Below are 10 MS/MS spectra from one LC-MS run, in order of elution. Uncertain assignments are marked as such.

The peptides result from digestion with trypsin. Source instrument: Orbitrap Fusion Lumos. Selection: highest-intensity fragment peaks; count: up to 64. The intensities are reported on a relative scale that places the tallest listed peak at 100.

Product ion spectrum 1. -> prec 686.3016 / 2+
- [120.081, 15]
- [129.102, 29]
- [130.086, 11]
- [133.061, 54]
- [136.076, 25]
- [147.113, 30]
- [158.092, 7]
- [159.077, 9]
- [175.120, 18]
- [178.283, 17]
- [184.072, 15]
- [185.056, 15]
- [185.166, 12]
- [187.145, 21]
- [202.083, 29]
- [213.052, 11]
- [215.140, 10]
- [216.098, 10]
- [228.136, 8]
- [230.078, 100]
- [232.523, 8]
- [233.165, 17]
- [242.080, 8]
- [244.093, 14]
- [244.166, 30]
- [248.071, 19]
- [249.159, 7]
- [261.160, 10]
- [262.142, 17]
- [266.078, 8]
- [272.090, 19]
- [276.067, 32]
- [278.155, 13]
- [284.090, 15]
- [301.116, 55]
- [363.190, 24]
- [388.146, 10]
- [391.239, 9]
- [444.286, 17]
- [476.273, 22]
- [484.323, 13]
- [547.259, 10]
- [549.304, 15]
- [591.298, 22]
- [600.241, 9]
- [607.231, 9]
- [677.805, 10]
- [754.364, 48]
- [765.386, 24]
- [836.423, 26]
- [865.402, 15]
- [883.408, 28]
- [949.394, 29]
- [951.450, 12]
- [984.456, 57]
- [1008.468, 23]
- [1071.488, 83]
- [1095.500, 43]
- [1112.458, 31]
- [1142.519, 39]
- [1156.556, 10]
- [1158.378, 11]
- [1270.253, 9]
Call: N[Deamidated]NASTEYDLTDK, 60% or NN[Deamidated]ASTEYDLTDK, 40%
Too few site-determining ions to place the modification firmly.
Neutral mass: 1370.589 Da
Interpreted peaks (first sequence):
129.102 y1-H2O
130.086 y1-NH3
136.076 Y immonium
147.113 y1
159.077 int AS
187.145 int LT-CO
202.083 a2
213.052 b2-NH3
215.140 int LT
230.078 b2
262.142 y2
284.090 b3-NH3
301.116 b3
363.190 y3
388.146 b4
476.273 y4
591.298 y5
754.364 y6
865.402 y7-H2O
883.408 y7
984.456 y8
1071.488 y9
1142.519 y10

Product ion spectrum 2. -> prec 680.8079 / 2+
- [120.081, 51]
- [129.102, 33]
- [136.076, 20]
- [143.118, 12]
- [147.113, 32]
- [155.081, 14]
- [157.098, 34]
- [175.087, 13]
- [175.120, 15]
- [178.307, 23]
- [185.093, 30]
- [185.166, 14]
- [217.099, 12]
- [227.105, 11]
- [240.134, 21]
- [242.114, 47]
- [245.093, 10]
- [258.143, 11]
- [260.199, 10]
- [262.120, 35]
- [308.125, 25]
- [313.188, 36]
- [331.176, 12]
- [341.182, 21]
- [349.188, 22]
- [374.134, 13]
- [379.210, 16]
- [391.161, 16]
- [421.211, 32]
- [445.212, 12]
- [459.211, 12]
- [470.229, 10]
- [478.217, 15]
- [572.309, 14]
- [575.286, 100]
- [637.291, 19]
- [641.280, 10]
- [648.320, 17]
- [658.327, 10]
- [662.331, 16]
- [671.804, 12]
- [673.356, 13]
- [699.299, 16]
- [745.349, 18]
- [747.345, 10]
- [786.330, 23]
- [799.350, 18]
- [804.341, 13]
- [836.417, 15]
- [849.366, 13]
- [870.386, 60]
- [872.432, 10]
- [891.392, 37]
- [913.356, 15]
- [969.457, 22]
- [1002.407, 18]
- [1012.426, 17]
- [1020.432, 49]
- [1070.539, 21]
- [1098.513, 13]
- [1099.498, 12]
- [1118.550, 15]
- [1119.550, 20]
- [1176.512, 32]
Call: FNEVASAYSEDK isolated at M+1, 99%
Elemental formula: C59H86N14O23
Intensity explained: 27%
Backbone bonds with an ion: 7 of 11
Neutral mass: 1359.601 Da (M+1 peak)
Order taken from the database: F1-N2, S6-A7, S9-D11
Interpreted peaks:
120.081 F immonium
129.102 y1-H2O
136.076 Y immonium
147.113 y1
240.134 int VAS-H2O
245.093 b2-NH3
258.143 int VAS
262.120 b2
374.134 b3-NH3
391.161 b3
478.217 y4
641.280 y5
799.350 y7
870.386 y8
969.457 y9

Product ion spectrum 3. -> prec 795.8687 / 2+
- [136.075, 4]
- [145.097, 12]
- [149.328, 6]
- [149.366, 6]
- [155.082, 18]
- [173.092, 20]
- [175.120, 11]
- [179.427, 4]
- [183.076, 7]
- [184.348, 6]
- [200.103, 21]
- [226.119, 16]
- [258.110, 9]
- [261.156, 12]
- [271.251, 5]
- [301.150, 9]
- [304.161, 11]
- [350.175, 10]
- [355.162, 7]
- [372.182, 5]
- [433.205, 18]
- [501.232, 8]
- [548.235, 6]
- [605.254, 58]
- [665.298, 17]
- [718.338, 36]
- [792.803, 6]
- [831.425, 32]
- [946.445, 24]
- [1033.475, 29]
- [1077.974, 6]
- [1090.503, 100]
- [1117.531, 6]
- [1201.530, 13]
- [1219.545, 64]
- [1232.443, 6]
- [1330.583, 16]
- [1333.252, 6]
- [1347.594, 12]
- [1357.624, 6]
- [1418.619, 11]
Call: ATAQEGSDLLGDEER, 99%
Elemental formula: C63H103N19O29
Precursor mass error: +3.7 ppm
Intensity explained: 86%
Backbone bonds with an ion: 13 of 14
Neutral mass: 1589.723 Da
Specificity: one end was not made by the enzyme
Order taken from the database: A1-T2
Interpreted peaks:
145.097 a2
155.082 b2-H2O
173.092 b2
175.120 y1
200.103 int AQ
226.119 b3-H2O
258.110 int QE
301.150 int TAQ
304.161 y2
355.162 b4-NH3
372.182 b4
433.205 y3
501.232 b5
548.235 y4
605.254 y5
665.298 y12-H2O^2
718.338 y6
831.425 y7
946.445 y8
1033.475 y9
1090.503 y10
1201.530 y11-H2O
1219.545 y11
1330.583 y12-NH3
1347.594 y12
1418.619 y13

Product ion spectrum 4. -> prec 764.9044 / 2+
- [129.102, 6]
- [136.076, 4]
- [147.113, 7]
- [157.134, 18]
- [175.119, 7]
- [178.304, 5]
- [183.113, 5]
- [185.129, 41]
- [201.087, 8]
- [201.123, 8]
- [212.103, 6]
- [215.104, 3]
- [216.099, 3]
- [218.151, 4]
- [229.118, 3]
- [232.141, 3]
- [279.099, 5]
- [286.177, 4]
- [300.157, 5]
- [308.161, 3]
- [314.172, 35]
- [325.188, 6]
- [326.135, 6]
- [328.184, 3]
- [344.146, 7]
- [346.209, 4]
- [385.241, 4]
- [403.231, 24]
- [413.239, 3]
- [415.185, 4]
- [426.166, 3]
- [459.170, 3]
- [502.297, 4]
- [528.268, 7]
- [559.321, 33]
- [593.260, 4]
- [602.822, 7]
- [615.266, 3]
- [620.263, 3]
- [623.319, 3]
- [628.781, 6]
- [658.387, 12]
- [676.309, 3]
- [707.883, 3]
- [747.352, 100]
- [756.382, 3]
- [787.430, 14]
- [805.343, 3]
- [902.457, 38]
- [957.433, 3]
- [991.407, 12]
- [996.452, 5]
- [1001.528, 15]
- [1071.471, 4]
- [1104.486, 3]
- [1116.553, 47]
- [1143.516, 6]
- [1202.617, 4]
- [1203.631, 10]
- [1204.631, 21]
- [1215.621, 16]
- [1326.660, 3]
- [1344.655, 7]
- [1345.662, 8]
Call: LAEVN[Deamidated]VDEVGVGGAAK, 99%
Elemental formula: C65H109N17O25
Precursor mass error: +10.6 ppm
Intensity explained: 60%
Backbone bonds with an ion: 13 of 15
Neutral mass: 1527.794 Da
Order taken from the database: L1-A2, G13-A14
Interpreted peaks:
129.102 y1-H2O
147.113 y1
157.134 a2
185.129 b2
201.087 int AE
201.123 y2-NH3
215.104 int VN[Deamidated]
218.151 y2
229.118 int EV
286.177 a3
300.157 int AEV
314.172 b3
326.135 int EVN[Deamidated]-H2O
344.146 int EVN[Deamidated]
346.209 y4
403.231 y5
413.239 b4
415.185 int AEVN[Deamidated]
459.170 int N[Deamidated]VDE
502.297 y6
528.268 b5
559.321 y7
658.387 y8
756.382 parent-NH3^2
787.430 y9
902.457 y10
1001.528 y11
1116.553 y12
1215.621 y13
1326.660 y14-H2O
1344.655 y14
1345.662 y14 iso1

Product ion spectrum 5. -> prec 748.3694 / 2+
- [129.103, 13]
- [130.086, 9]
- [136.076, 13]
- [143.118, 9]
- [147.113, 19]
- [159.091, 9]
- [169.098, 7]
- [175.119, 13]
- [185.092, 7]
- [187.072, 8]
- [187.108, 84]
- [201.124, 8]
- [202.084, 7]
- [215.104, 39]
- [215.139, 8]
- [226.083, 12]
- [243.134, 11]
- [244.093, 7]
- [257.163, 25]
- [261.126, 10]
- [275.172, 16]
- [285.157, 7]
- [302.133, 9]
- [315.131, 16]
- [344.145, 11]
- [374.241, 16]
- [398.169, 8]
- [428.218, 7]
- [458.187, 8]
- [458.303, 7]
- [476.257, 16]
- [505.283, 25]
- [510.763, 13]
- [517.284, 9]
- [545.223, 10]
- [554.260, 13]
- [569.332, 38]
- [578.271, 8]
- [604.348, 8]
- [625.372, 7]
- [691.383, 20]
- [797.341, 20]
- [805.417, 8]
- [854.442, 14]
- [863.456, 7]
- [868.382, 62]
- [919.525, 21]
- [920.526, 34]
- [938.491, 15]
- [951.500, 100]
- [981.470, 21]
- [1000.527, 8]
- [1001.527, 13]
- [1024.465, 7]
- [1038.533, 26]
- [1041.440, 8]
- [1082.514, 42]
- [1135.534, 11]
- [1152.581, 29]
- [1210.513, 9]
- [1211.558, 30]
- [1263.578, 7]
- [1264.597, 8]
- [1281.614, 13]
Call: DVQ[Deamidated]NSPYSVMVGAK, 90%
Elemental formula: C64H102N16O23S
Precursor mass error: +14.6 ppm
Intensity explained: 53%
Backbone bonds with an ion: 11 of 13
Neutral mass: 1494.724 Da
Order taken from the database: D1-V2, G12-A13
Interpreted peaks:
129.103 y1-H2O
130.086 y1-NH3
136.076 Y immonium
147.113 y1
185.092 int SP
187.108 a2
201.124 y2-NH3
202.084 int NS
215.104 b2
244.093 int Q[Deamidated]N
257.163 y3-H2O
261.126 int PY
275.172 y3
344.145 b3
374.241 y4
458.187 b4
476.257 y9^2
505.283 y5
510.763 y10-H2O^2
545.223 b5
604.348 y6
691.383 y7
854.442 y8
951.500 y9
1038.533 y10
1135.534 y11-NH3
1152.581 y11
1264.597 y12-NH3
1281.614 y12

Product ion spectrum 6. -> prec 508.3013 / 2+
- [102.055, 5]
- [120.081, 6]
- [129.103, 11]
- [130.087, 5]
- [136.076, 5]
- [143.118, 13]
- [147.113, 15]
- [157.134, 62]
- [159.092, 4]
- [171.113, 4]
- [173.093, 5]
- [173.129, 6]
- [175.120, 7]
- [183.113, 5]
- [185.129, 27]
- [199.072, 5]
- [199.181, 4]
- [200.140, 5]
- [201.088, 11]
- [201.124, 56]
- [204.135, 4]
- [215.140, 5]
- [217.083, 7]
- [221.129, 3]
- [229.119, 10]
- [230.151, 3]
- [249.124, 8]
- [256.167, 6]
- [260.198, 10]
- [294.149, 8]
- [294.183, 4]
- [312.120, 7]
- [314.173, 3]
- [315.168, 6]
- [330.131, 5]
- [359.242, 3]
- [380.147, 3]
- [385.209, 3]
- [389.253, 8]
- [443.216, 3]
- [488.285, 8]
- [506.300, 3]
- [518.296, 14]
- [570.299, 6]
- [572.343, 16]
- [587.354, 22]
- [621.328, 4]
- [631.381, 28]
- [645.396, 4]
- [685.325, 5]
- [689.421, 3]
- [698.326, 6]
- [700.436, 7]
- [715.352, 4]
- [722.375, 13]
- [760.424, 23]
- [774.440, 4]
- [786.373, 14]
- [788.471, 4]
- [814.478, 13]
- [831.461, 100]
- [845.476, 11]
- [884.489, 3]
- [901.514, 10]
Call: LSNIVELAR isolated at M+1, 99%
Elemental formula: C44H79N13O14
Intensity explained: 23%
Backbone bonds with an ion: 7 of 8
Neutral mass: 1014.588 Da (M+1 peak)
Order taken from the database: L7-A8
Interpreted peaks:
102.055 E immonium
173.129 a2
175.120 y1
183.113 b2-H2O
201.124 b2
294.183 y5^2
314.173 int ELA
315.168 b3
359.242 y3
488.285 y4
587.354 y5
700.436 y6
814.478 y7
884.489 y8-NH3
901.514 y8

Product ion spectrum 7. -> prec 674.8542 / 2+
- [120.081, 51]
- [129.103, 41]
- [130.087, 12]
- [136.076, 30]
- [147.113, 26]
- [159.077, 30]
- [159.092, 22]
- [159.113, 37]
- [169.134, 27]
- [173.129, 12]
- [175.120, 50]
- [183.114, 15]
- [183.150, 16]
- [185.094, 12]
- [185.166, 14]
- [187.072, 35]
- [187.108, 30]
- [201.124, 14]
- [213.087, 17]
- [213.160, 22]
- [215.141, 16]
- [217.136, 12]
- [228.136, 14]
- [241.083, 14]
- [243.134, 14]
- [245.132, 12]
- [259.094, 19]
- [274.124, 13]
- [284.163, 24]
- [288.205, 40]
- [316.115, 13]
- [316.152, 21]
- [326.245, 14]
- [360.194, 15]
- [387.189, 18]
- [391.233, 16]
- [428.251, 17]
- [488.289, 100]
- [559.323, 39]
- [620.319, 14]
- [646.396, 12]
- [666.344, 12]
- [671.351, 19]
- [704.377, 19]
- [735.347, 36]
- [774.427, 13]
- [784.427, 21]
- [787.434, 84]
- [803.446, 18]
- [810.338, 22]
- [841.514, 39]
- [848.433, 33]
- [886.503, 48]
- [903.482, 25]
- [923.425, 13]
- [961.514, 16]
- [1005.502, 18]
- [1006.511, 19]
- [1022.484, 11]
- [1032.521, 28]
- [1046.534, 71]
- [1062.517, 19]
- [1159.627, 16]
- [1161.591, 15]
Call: SVEALLDQVM[Oxidation]AR isolated at M+1, 99%
Elemental formula: C56H98N16O20S
Intensity explained: 18%
Backbone bonds with an ion: 7 of 11
Neutral mass: 1347.694 Da (M+1 peak)
Order taken from the database: S1-V2, Q8-A11
Interpreted peaks:
159.113 a2
175.120 y1
187.108 b2
316.152 b3
387.189 b4
620.319 y5
671.351 y6-CH4SO
735.347 y6
848.433 y7
961.514 y8
1161.591 y10

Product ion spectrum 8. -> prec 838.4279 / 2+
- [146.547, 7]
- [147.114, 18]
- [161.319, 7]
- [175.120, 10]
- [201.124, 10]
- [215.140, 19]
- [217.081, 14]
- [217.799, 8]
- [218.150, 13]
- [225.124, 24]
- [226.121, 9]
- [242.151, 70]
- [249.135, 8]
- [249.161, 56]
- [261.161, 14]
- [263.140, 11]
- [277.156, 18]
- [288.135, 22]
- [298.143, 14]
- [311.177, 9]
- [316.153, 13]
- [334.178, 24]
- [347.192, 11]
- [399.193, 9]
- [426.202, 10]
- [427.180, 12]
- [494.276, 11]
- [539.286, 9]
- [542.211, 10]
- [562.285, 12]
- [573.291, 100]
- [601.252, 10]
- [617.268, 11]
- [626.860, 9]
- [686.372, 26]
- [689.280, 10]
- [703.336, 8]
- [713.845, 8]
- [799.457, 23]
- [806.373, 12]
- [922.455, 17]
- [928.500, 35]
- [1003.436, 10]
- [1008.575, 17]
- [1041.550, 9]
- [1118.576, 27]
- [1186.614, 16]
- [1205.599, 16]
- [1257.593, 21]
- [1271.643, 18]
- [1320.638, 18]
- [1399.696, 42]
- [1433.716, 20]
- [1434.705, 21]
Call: IYGADDIELLPEAQ[Deamidated]K, 95%
Elemental formula: C75H118N16O27
Precursor mass error: +3.6 ppm
Intensity explained: 40%
Backbone bonds with an ion: 9 of 14
Neutral mass: 1674.841 Da
Order taken from the database: I1-Y2, D5-I7, P11-E12, A13-Q14
Interpreted peaks:
147.114 y1
249.161 a2
277.156 b2
298.143 int PEA
334.178 b3
347.192 y3
427.180 int PEAQ[Deamidated]
573.291 y5
686.372 y6
799.457 y7
928.500 y8
1271.643 y11
1399.696 y13

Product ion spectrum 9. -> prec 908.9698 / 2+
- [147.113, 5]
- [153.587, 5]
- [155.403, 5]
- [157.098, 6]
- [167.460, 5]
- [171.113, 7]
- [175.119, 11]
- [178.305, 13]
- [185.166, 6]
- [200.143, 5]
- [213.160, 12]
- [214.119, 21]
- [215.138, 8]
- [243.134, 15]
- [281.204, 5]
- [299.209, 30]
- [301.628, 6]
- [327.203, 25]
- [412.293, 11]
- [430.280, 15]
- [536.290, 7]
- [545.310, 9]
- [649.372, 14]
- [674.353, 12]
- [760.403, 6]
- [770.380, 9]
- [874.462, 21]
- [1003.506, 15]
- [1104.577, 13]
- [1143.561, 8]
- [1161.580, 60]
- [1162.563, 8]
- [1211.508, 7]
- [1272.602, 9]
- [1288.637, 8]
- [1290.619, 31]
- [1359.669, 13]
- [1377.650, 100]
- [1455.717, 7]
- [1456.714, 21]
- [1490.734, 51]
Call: GVGIISDGNETVEDIAAR isolated at M+1, 90% or GVGIISDGN[Deamidated]ETVEDIAAR, 10%
Either deamidation, or the instrument picked a heavier isotope.
Elemental formula: C75H126N22O30
Intensity explained: 26%
Backbone bonds with an ion: 9 of 17
Neutral mass: 1815.925 Da (M+1 peak)
Order taken from the database: G1-V2, I5-N9, T11-V12, I15-A17
Interpreted peaks (first sequence):
157.098 b2
175.119 y1
214.119 b3
299.209 a4
327.203 b4
430.280 y4
545.310 y5
674.353 y6
874.462 y8
1003.506 y9

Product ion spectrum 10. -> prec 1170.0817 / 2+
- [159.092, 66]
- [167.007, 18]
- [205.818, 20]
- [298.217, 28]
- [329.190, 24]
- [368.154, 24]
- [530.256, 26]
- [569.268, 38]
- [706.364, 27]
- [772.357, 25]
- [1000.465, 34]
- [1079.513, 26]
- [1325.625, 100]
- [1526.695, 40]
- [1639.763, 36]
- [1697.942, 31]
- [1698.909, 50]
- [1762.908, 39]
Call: EIWTGILSNPDIVEDTDFFK, 90%
Elemental formula: C108H159N23O35
Precursor mass error: +5.1 ppm
Intensity explained: 56%
Backbone bonds with an ion: 6 of 19
Neutral mass: 2338.149 Da
Order taken from the database: E1-T4, G5-I6, S8-N9, P10-I12, V13-E14, D15-K20
Interpreted peaks:
159.092 W immonium
530.256 b4
569.268 b5-H2O
772.357 y6
1000.465 y8
1325.625 y11
1526.695 y13
1639.763 y14